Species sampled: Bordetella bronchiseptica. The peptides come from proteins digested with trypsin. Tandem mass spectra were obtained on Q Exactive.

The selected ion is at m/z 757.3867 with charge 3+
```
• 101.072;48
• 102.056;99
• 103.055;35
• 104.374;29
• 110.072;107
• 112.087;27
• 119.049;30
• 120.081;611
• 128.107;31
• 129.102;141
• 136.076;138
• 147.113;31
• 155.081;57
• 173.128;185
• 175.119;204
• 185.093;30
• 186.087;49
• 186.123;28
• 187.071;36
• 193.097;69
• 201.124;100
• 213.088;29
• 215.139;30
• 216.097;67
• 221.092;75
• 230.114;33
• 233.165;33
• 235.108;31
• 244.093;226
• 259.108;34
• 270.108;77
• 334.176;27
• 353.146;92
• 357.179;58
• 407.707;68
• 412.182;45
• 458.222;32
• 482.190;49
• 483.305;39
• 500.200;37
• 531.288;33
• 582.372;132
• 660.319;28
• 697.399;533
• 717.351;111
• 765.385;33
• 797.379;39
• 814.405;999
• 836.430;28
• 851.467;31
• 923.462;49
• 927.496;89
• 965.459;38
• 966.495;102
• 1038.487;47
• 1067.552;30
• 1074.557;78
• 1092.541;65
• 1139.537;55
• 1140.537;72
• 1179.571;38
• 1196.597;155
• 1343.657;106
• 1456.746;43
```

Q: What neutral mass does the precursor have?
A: The calculation (m/z − 1.00728) × 3 returns 2269.138 Da.

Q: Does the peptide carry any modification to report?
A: No.

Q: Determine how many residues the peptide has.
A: Its length is 20 residues.

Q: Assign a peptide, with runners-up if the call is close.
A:
* RVNIVDPGDTEFIPGEQVER 99%

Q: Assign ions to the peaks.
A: 101.072 (imm Q), 102.056 (imm E), 112.087 (imm R-NH3), 120.081 (b2-NH3(2+)), 155.081 (internal-PG), 175.119 (y1), 185.093 (internal-DP-CO), 187.071 (internal-GE), 213.088 (internal-DP), 270.108 (internal-DPG), 357.179 (internal-EQV), 407.707 (y7(2+)), 412.182 (internal-PGEQ), 483.305 (b4), 500.200 (internal-PGDTE), 531.288 (y4), 582.372 (b5), 697.399 (b6), 717.351 (y6), 797.379 (y7-NH3), 814.405 (y7), 851.467 (b8), 927.496 (y8), 966.495 (b9), 1067.552 (b10), 1074.557 (y9), 1179.571 (b11-NH3), 1196.597 (b11), 1343.657 (b12), 1456.746 (b13)

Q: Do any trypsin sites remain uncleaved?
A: Cleavage was missed after R1, for a total of 1.

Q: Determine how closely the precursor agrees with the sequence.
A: The mass error is +1.9 ppm, as the calculated m/z is 757.3852.

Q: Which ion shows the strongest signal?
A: What appears at m/z 814.405 is y7, namely the last 7 residues (PGEQVER), charge 1+.

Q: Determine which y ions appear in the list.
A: y1, y4, y6, y7, y8 and y9.